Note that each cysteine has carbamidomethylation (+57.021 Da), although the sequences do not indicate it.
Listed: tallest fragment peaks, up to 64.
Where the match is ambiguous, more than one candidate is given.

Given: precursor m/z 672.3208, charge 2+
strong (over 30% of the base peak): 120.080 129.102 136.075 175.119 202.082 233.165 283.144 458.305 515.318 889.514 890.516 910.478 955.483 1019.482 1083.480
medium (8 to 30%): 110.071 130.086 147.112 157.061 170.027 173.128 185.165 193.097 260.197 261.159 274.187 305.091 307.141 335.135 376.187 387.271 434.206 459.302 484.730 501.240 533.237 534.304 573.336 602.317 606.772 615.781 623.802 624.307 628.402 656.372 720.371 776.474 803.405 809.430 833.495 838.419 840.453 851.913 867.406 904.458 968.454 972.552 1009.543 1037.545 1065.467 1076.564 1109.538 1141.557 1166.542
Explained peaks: y1 = 175.119, y2 = 274.187, y3 = 387.271, y4 = 458.305, y5 = 573.336, y6 = 720.371, y7 = 867.406, y7 2+ = 434.206, y8 = 968.454, y8 2+ = 484.730, y9 = 1083.480, y10 2+ = 615.781, b2 = 261.159, b3 = 376.187, y6-CH4SO = 656.372, y7-CH4SO = 803.405, y8-CH4SO = 904.458, y9-CH4SO = 1019.482, y9-H2O = 1065.467, y9-H2O 2+ = 533.237, y10-H2O 2+ = 606.772, a2 = 233.165, F immonium = 120.080
Top candidate: LFDTM[Oxidation]M[Oxidation]DALVR
Match probability: 99%
Calculated mass: 1342.6261 Da | Intensity explained: 49% | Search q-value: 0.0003 | Order not shown by the fragments: none

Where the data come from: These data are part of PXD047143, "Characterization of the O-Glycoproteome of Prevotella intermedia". Sample organism: Prevotella intermedia ATCC 25611 = DSM 20706. The sample: strain: ATCC 25611. Protease used: trypsin. Source instrument: Orbitrap Fusion Lumos.